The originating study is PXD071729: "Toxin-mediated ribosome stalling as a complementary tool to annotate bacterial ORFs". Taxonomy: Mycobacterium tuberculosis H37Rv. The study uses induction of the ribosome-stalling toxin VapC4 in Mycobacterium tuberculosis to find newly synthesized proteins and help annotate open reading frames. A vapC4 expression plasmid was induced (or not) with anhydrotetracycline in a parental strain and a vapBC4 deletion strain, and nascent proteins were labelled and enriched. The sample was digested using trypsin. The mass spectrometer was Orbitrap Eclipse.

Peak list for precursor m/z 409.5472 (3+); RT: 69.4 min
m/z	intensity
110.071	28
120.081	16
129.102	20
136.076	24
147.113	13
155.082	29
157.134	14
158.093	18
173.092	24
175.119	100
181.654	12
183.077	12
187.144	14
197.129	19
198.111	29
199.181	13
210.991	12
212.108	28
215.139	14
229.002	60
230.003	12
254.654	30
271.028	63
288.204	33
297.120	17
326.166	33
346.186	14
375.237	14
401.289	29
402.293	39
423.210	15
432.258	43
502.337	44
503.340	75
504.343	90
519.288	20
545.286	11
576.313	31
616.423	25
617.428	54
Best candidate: HRELDGSGTVR
Conf.: very strong
Alternatives: none
Modifications: none
Molecular formula: C49H83N19O18
Precursor error: +2.8 ppm
Intensity explained: 29%
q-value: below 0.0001
Protein match: Uncharacterized protein Rv0088 (Rv0088, P9WM73)
Position in protein: 101-111
Organism: Mycobacterium tuberculosis
Precursor neutral mass: 1225.620 Da
Fragment ions: 175.12 (y1 +R), 375.24 (y3 +TV), 432.26 (y4 +G), 519.29 (y5 +S), 576.31 (y6 +G), 545.29 (y10(2+)), 423.21 (b3 +HRE), 212.11 (b3(2+)), 326.17 (b5(2+) +LD), 158.09 (y1-NH3), 110.07 (imm H)